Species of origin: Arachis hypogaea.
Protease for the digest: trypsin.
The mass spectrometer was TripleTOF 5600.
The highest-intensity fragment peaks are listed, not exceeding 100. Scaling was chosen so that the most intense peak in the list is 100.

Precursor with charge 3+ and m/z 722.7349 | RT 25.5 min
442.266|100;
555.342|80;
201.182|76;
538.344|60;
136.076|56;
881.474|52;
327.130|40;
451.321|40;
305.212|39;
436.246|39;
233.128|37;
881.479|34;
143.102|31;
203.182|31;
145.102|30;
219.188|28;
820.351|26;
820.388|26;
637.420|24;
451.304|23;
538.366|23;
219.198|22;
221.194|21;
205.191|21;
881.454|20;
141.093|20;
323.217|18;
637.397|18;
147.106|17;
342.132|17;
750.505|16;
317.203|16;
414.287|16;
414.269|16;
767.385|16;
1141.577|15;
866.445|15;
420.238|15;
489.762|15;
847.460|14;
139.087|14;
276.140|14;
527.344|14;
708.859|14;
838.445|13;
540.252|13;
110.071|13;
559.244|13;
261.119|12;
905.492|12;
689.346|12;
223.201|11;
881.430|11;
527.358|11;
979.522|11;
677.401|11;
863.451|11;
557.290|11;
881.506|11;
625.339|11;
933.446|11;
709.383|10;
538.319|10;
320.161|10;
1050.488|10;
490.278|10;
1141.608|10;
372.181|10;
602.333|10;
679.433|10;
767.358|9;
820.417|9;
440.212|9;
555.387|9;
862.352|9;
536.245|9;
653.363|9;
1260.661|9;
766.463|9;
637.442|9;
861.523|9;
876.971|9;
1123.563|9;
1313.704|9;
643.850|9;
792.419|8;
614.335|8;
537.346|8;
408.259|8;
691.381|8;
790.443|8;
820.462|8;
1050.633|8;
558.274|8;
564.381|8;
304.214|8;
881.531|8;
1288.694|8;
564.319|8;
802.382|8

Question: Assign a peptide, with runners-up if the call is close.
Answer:
1) [+304.2054]-HLPNDPYFQLVSK[+304.2054] (prob. 99%)

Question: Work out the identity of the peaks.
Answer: 110.07 imm(H); 136.08 imm(Y); 305.21 cleaved tag; 327.13 int PND; 414.27 a1; 440.21 int LPND; 442.27 b1; 451.32 y1; 489.76 b6++; 527.36 a2; 537.35 b2-H2O; 538.34 y2; 637.42 y3; 708.86 b9++; 750.51 y4; 766.46 b4; 861.52 y5-NH3; 863.45 b5-H2O; 881.48 b5; 1123.56 b7-H2O; 1141.61 b7